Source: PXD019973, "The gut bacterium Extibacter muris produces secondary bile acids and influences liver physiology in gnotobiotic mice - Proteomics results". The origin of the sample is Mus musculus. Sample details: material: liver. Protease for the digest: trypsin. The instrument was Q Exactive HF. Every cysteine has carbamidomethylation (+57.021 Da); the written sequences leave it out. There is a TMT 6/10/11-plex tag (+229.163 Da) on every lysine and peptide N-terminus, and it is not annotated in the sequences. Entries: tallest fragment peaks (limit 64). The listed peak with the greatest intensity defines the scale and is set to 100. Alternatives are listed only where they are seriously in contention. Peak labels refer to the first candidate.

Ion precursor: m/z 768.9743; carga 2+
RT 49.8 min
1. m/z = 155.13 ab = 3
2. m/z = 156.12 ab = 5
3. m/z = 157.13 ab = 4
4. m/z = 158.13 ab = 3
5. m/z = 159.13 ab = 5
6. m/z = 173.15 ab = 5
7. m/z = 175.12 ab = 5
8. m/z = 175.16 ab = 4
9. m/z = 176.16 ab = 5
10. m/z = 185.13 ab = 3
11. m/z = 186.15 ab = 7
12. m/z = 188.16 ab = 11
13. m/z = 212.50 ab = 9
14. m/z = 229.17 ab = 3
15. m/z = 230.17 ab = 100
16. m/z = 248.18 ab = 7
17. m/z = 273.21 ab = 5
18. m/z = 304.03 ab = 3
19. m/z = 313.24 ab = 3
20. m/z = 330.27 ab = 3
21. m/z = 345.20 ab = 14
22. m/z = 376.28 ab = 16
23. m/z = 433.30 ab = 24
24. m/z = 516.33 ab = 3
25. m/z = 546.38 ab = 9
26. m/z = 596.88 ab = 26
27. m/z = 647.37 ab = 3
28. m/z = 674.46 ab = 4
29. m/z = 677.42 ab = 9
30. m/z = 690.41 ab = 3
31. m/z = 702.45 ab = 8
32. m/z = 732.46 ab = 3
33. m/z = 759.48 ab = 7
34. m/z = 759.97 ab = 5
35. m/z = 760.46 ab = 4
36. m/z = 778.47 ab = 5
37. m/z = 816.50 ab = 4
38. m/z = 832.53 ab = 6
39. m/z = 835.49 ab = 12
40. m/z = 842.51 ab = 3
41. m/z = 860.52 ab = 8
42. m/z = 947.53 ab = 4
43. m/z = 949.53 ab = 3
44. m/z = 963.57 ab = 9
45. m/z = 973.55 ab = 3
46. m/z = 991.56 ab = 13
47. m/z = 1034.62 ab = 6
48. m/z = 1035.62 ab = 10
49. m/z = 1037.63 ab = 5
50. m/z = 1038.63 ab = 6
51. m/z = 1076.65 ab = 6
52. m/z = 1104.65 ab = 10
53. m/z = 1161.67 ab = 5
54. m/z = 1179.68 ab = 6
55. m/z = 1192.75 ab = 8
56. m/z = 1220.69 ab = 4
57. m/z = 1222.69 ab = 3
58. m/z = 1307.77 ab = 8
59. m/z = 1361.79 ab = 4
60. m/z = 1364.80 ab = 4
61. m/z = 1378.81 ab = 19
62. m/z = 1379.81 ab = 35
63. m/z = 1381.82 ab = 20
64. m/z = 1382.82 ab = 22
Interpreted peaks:
376.28: y1
433.30: y2
546.38: y3
677.42: y4
778.47: y5
835.49: y6
1192.75: y7
596.88: y7++
345.20: b1
702.45: b2
759.48: b3
860.52: b4
991.56: b5
1104.65: b6
1161.67: b7
842.51: b4-H2O
973.55: b5-H2O
674.46: a2
832.53: a4
963.57: a5
1076.65: a6
759.97: p-H2O++
760.46: p-NH3++
516.33: int. KGT
647.37: int. KGTM
230.17: tag ion
Ranked matches:
#1 DKGTMLGK - 99%
Chemical formula: C59[13C]12H124N13[15N]3O18S | Calculated monoisotopic mass: 1535.9314 Da | Explained intensity: 55% | Backbone bonds with an ion: 7 of 7 | Stretches of unproven order: none